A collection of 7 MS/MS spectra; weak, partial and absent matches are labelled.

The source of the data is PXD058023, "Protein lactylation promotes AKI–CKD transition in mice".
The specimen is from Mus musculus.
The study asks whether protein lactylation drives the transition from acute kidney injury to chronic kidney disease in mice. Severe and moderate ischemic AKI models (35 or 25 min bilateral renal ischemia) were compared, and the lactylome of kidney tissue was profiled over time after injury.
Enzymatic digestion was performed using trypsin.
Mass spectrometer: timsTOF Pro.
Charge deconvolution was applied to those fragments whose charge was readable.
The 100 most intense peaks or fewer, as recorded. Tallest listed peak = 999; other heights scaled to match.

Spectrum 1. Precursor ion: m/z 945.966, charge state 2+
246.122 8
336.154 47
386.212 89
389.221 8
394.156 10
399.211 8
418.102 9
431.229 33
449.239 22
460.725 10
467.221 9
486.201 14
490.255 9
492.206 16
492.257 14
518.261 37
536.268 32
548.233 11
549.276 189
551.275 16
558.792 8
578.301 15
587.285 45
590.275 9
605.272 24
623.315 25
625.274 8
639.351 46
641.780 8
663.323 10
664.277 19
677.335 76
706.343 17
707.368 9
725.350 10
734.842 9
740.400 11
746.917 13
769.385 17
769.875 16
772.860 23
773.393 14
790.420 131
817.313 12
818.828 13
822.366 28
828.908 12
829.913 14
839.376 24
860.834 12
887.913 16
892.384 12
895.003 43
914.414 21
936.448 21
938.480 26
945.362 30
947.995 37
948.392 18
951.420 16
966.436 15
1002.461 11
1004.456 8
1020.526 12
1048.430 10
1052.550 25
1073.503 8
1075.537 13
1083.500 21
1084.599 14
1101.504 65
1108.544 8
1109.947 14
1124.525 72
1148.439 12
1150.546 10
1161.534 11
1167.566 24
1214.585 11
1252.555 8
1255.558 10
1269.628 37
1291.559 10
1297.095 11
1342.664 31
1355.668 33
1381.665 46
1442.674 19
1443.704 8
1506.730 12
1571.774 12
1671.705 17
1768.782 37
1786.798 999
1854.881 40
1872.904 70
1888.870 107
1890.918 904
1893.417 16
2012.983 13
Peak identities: {"336.154": "b3", "386.212": "y3", "431.229": "b4-H2O", "449.239": "b4", "518.261": "b5-H2O", "536.268": "b5", "549.276": "y4", "623.315": "b6", "677.335": "y5", "706.343": "b7-H2O", "769.385": "y13-H2O^2+", "769.875": "y13-NH3^2+", "773.393": "y6-NH3", "790.420": "y6", "828.908": "y14^2+", "839.376": "b8", "1002.461": "b9", "1052.550": "y8", "1083.500": "b10-H2O", "1101.504": "b10", "1150.546": "y9-NH3", "1167.566": "y9", "1214.585": "b11", "1342.664": "b12", "1355.668": "y11", "1442.674": "y12", "1890.918": "precursor"}
Proposed sequence: AYTLSSTDYVLQYPNR, 99%
Theoretical neutral mass: 1889.9159 Da; Bonds covered: 12 of 15; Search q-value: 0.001

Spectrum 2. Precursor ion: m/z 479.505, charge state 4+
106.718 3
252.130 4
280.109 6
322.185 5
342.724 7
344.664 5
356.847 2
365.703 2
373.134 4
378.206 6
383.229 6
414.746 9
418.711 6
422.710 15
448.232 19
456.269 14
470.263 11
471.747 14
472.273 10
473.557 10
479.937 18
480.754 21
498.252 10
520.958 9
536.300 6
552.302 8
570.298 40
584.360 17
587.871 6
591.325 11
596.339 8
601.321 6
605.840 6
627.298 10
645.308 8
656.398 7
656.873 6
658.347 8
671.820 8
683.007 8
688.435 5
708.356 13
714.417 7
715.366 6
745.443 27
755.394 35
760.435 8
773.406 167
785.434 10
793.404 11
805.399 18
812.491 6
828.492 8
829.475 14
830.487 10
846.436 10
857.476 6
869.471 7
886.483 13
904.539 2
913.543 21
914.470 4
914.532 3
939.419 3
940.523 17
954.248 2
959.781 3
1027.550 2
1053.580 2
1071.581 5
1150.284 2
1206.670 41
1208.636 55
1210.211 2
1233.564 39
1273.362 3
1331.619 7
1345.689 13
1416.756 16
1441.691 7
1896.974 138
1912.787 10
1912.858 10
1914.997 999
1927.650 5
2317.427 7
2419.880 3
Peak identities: {"322.185": "y2", "422.710": "y6^2+", "456.269": "b3", "570.298": "y4", "584.360": "b4", "715.366": "b11-NH3^2+", "1071.581": "b8", "1208.636": "b9", "1331.619": "y10", "1345.689": "b10", "1441.691": "y11-H2O"}
Proposed sequence: RLWKVC[Carbamidomethyl]VEHHTFFR, 90%
Theoretical neutral mass: 1913.9835 Da; Bonds covered: 6 of 13; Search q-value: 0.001

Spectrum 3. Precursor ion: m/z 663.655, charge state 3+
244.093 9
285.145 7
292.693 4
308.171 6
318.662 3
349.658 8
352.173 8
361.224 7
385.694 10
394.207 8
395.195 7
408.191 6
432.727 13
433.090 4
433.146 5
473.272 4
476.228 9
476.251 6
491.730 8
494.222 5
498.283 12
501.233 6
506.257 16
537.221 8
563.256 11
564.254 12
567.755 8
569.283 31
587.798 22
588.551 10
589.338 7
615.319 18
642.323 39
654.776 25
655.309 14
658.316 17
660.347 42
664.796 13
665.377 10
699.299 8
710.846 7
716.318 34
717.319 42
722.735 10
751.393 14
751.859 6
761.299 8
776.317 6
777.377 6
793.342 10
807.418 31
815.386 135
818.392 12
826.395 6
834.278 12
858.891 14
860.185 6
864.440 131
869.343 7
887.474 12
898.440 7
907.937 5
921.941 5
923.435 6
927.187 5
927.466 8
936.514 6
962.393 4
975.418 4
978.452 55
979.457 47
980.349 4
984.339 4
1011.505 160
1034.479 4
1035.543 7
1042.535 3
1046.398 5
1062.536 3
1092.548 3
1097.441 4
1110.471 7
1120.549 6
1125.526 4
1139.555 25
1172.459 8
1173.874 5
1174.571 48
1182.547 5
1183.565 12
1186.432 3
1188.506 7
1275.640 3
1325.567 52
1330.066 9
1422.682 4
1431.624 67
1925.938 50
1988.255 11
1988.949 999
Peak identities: {"285.145": "b5^2+", "308.171": "b3", "349.658": "b6-H2O^2+", "432.727": "y7^2+", "506.257": "y8^2+", "569.283": "b5", "642.323": "precursor-CH4SO^3+", "660.347": "y5", "699.299": "b6-NH3", "710.846": "y11^2+", "716.318": "b6", "751.393": "b7-CH4SO", "807.418": "y6", "815.386": "b7", "864.440": "y7", "978.452": "b8", "979.457": "b8 isotope", "1011.505": "y8", "1125.526": "b9", "1174.571": "y9", "1182.547": "b10", "1988.949": "precursor"}
Proposed sequence: HGIFNM[Oxidation]VYFGFYHNVK, 90%
Theoretical neutral mass: 1987.9403 Da; Bonds covered: 8 of 15; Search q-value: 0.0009; From protein: Mitochondrial 2-oxodicarboxylate carrier (Slc25a21, Q8BZ09)

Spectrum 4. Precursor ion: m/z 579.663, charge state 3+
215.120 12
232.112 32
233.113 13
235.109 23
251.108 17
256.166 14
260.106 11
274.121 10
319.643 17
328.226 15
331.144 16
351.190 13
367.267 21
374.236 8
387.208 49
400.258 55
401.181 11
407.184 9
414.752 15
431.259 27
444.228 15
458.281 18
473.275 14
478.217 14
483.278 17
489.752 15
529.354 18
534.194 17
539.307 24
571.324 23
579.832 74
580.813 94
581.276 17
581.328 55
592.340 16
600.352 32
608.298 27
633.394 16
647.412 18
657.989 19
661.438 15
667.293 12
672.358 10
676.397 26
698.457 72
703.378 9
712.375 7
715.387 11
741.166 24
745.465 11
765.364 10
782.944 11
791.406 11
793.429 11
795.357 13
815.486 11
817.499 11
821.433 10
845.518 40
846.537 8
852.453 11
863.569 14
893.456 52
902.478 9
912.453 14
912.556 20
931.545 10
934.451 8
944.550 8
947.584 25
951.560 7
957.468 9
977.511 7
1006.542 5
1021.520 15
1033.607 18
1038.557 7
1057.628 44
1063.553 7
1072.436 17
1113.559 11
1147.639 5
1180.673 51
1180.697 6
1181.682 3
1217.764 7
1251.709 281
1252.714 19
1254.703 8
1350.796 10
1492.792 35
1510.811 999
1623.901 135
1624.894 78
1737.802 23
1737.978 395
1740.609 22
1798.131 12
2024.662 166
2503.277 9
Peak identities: {"232.112": "int C[Carbamidomethyl]V-CO", "235.109": "int FS", "256.166": "y5-NH3^2+", "260.106": "int C[Carbamidomethyl]V", "274.121": "int LC[Carbamidomethyl]", "331.144": "int C[Carbamidomethyl]VA", "387.208": "b3", "400.258": "y4", "414.752": "y8-NH3^2+", "444.228": "int LC[Carbamidomethyl]VA", "539.307": "b5-H2O", "698.457": "y7", "791.406": "b7", "845.518": "y8", "1021.520": "b9-H2O", "1033.607": "y10", "1180.673": "y11", "1181.682": "y11 isotope", "1251.709": "y12", "1252.714": "y12 isotope", "1350.796": "y13", "1492.792": "y14-H2O", "1510.811": "y14", "1623.901": "y15", "1624.894": "y15 isotope"}
Proposed sequence: LLC[Carbamidomethyl]VAFSTFVAKPVGK, 99%
Theoretical neutral mass: 1735.9695 Da; Bonds covered: 10 of 15; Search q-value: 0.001; From protein: Acetyl-coenzyme A thioesterase (Acot12, Q9DBK0)

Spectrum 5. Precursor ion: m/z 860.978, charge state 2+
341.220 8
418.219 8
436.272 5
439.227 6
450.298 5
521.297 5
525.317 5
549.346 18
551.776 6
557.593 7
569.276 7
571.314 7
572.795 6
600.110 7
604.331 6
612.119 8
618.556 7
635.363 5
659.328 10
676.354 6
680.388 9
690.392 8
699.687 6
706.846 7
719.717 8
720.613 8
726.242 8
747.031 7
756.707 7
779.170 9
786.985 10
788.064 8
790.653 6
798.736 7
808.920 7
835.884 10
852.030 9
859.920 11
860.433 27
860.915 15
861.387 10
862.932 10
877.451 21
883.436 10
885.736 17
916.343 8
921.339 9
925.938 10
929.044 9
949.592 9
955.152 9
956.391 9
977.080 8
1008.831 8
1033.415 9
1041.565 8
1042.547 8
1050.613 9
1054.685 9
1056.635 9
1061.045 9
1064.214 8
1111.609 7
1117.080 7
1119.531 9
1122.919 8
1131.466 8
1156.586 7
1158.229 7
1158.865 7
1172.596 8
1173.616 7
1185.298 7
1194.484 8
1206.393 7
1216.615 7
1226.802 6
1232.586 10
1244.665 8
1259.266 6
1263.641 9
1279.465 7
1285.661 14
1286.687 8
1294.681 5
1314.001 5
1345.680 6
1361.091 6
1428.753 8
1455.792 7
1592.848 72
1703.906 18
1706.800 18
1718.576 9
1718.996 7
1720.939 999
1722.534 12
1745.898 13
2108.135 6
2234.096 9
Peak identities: {"436.272": "b4", "549.346": "b5", "680.388": "b6", "1041.565": "y8", "1172.596": "y9", "1285.661": "y10", "1455.792": "y12", "1592.848": "y13", "1720.939": "precursor"}
Proposed sequence: KHAVLMNFLFTMLR, 60% / another sequence or form, 40%

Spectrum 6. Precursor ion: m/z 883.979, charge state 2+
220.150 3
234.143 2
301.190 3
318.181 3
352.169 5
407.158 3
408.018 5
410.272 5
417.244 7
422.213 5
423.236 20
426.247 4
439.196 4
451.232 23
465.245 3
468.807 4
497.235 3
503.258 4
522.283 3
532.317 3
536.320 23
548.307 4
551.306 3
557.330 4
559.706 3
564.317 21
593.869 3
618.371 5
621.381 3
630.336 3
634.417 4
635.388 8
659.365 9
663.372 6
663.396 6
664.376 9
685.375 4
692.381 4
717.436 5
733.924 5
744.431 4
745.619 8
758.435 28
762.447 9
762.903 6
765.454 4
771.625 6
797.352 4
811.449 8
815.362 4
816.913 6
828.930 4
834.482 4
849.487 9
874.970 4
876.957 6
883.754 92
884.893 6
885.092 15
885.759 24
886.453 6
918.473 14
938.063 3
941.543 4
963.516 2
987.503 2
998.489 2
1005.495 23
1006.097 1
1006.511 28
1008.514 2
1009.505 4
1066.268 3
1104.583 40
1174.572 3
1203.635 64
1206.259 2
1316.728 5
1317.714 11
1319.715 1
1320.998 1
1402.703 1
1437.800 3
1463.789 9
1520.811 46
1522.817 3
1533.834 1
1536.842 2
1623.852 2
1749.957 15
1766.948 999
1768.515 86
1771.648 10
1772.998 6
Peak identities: {"234.143": "y2", "423.236": "a4", "451.232": "b4", "503.258": "y9^2+", "536.320": "a5", "548.307": "y5", "564.317": "b5", "635.388": "a6", "663.396": "b6", "744.431": "b7-H2O", "758.435": "y7", "762.447": "b7", "849.487": "b8", "874.970": "precursor-H2O^2+", "918.473": "y8", "987.503": "y9-H2O", "1005.495": "y9", "1009.505": "b9", "1104.583": "y10", "1203.635": "y11", "1316.728": "y12", "1463.789": "y13", "1520.811": "y14", "1533.834": "b14", "1766.948": "precursor"}
Proposed sequence: FVGFIVVSC[Carbamidomethyl]PLKADSK, 90%
Theoretical neutral mass: 1765.9437 Da; Bonds covered: 10 of 15; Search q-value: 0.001

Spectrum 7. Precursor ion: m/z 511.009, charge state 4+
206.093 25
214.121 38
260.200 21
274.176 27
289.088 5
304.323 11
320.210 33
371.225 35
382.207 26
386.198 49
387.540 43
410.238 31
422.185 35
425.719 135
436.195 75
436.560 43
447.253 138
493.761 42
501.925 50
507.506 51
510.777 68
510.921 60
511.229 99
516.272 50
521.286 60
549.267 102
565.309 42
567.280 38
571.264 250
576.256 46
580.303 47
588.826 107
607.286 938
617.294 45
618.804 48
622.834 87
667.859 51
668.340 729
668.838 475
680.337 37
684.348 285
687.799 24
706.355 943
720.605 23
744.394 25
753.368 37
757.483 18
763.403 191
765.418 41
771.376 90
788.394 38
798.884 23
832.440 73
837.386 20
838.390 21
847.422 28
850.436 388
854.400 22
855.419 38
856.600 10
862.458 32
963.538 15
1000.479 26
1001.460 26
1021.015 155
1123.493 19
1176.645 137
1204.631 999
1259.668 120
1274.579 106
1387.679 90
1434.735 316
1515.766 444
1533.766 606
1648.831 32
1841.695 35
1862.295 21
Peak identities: {"382.207": "b6-H2O^2+", "447.253": "y4", "521.286": "b8^2+", "607.286": "y5", "668.340": "b10^2+", "668.838": "b10^2+ isotope", "706.355": "y6", "763.403": "b6-H2O", "837.386": "y7", "838.390": "y7 isotope", "1021.015": "precursor^2+", "1204.631": "b9", "1434.735": "b11"}
Proposed sequence: VKHKQC[Carbamidomethyl]FLYMVC[Carbamidomethyl]QTAK, 90%
Theoretical neutral mass: 2040.0107 Da; Bonds covered: 5 of 15; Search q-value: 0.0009; From protein: Glycine N-acyltransferase-like protein Keg1 (Keg1, Q9DCY0)